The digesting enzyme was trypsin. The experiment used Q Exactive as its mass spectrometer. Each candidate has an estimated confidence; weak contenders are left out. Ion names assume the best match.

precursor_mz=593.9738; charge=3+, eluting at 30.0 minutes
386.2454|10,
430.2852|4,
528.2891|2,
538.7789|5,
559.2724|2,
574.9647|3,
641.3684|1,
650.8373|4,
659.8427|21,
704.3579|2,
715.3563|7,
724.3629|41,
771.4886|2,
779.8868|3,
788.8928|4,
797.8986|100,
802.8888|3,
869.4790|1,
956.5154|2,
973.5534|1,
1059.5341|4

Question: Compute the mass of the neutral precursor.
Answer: 1778.900 Da = 3 × (m/z − 1.00728).

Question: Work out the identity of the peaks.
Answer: y6++ 386.2454, y3 430.2852, y4-NH3 528.2891, y9++ 538.7789, y14+++ 574.9647, y5-NH3 641.3684, y11-H2O++ 650.8373, y11++ 659.8427, b6 704.3579, y12-H2O++ 715.3563, y12++ 724.3629, y6 771.4886, y13-H2O++ 788.8928, y13++ 797.8986, y7-NH3 869.4790, y8-NH3 956.5154, y9-NH3 1059.5341

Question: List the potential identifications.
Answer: GKFEELCSDLLDRVR, confident